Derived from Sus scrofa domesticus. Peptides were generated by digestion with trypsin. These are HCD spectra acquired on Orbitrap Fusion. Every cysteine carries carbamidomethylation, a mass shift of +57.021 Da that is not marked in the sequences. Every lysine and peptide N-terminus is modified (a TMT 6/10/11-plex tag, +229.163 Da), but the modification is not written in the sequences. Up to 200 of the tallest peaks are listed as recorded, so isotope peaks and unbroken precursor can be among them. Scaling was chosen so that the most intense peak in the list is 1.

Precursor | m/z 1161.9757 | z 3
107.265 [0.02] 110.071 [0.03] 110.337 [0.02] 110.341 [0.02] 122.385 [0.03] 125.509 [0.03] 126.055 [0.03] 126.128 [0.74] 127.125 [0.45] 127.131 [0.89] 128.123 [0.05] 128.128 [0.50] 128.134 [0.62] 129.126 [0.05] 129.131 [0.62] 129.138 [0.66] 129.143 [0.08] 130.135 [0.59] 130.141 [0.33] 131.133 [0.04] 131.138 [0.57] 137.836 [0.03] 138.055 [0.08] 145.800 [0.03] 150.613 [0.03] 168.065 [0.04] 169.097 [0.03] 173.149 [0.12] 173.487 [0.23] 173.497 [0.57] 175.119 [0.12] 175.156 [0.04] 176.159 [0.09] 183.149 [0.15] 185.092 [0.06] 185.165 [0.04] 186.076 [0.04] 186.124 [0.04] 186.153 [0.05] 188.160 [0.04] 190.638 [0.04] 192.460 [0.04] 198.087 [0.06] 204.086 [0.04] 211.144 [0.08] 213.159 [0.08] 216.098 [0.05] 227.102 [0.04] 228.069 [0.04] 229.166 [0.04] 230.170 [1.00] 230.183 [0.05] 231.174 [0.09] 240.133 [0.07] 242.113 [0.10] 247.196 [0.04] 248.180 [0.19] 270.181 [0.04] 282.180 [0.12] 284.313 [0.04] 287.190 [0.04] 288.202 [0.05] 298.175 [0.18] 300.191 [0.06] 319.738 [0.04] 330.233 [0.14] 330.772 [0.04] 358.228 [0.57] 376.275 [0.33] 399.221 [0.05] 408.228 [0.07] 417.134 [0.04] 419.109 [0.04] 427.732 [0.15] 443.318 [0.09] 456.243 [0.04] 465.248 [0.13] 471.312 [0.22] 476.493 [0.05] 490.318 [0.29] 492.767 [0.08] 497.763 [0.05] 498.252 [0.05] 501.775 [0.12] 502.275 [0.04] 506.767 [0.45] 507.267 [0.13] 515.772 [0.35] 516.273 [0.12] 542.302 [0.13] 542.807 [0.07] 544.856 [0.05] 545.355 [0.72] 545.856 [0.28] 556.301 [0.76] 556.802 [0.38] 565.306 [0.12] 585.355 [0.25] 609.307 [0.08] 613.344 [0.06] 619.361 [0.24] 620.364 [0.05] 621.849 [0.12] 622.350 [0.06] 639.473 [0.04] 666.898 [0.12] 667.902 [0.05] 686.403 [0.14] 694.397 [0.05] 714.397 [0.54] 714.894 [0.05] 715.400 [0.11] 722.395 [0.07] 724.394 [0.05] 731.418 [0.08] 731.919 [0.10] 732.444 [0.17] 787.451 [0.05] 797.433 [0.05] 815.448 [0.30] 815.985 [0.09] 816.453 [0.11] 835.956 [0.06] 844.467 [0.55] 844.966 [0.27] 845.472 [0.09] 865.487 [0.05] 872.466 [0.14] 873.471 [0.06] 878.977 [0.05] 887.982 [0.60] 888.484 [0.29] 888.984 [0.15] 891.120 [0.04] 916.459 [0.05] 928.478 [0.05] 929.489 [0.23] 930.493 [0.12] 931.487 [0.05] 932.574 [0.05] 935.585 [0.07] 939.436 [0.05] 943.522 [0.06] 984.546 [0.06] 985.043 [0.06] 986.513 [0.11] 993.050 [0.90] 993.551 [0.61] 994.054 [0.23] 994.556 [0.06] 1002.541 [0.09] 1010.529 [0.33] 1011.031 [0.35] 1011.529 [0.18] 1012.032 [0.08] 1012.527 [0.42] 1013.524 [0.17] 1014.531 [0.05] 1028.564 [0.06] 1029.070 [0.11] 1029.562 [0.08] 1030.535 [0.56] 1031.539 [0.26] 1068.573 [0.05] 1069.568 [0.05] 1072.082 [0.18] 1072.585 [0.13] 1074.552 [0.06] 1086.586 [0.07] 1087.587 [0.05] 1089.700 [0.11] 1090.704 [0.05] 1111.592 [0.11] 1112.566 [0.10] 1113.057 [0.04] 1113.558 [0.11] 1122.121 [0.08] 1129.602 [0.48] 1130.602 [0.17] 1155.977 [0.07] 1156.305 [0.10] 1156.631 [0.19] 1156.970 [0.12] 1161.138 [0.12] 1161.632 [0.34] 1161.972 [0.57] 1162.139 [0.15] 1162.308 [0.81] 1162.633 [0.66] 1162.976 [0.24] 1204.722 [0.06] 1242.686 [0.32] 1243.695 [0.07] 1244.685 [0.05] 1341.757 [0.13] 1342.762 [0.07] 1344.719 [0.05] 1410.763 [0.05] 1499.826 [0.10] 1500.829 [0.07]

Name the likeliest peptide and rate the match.
QLNETGGTVLVSAPISPEEQDKIENK, firm

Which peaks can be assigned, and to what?
376.275: y1 +K, 490.318: y2 +N, 619.361: y3 +E, 732.444: y4 +I, 1089.700: y5 +K, 545.355: y5++, 1204.722: y6 +D, 666.898: y7++ +Q, 731.418: y8++ +E, 844.467: y10++ +PE, 887.982: y11++ +S, 993.050: y13++ +PI, 1028.564: y14++ +A, 1072.082: y15++ +S, 358.228: b1 +Q, 471.312: b2 +L, 585.355: b3 +N, 714.397: b4 +E, 815.448: b5 +T, 872.466: b6 +G, 929.489: b7 +G, 1030.535: b8 +T, 1129.602: b9 +V, 1242.686: b10 +L, 1341.757: b11 +V, 1499.826: b13 +SA, 835.956: y10-NH3++, 878.977: y11-H2O++, 984.546: y13-NH3++, 797.433: b5-H2O, 1012.527: b8-H2O, 1111.592: b9-H2O, 330.233: a1, 443.318: a2, 686.403: a4, 787.451: a5, 1002.541: a8, 1155.977: precursor-H2O+++, 1161.972: precursor+++, 169.097: int. AP, 183.149: int. PI-CO, 185.092: int. SP, 185.165: int. VL-CO, 198.087: int. TGG-H2O, 211.144: int. PI, 213.159: int. VL, 216.098: int. TGG, 227.102: int. PE, 282.180: int. API, 298.175: int. PIS, 300.191: int. LVS, 230.170: tag ion, 126.128: reporter, 127.125: reporter, 127.131: reporter, 128.123: reporter, 128.128: reporter, 128.134: reporter, 129.126: reporter, 129.131: reporter, 129.138: reporter, 129.143: reporter, 130.135: reporter, 130.141: reporter, 131.133: reporter, 131.138: reporter, 231.174: tag ion 13C, 545.856: y5++ 13C, 620.364: y3 13C, 715.400: b4 13C, 731.919: y8++ 13C, 816.453: b5 13C, 844.966: y10++ 13C, 845.472: y10++ 13C2, 873.471: b6 13C, 888.484: y11++ 13C, 888.984: y11++ 13C2, 930.493: b7 13C, 985.043: y13-NH3++ 13C, 993.551: y13++ 13C, 994.054: y13++ 13C2, 994.556: y13++ 13C3, 1013.524: b8-H2O 13C, 1014.531: b8-H2O 13C2, 1029.070: y14++ 13C, 1029.562: y14++ 13C2, 1031.539: b8 13C, 1072.585: y15++ 13C, 1090.704: y5 13C, 1130.602: b9 13C, 1156.305: precursor-H2O+++ 13C, 1156.631: precursor-H2O+++ 13C2, 1156.970: precursor-H2O+++ 13C3, 1162.308: precursor+++ 13C, 1162.633: precursor+++ 13C2, 1162.976: precursor+++ 13C3, 1243.695: b10 13C, 1342.762: b11 13C, 1500.829: b13 13C

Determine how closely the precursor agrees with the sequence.
The calculated m/z comes out at 1161.9765, for an error of -0.7 ppm.

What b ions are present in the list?
b1, b2, b3, b4, b5, b6, b7, b8, b9, b10, b11 and b13.

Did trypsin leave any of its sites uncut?
missed=1; after K22.

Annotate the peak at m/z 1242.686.
m/z 1242.686 is due to b10, that is, the first 10 residues (QLNETGGTVL), charge 1+.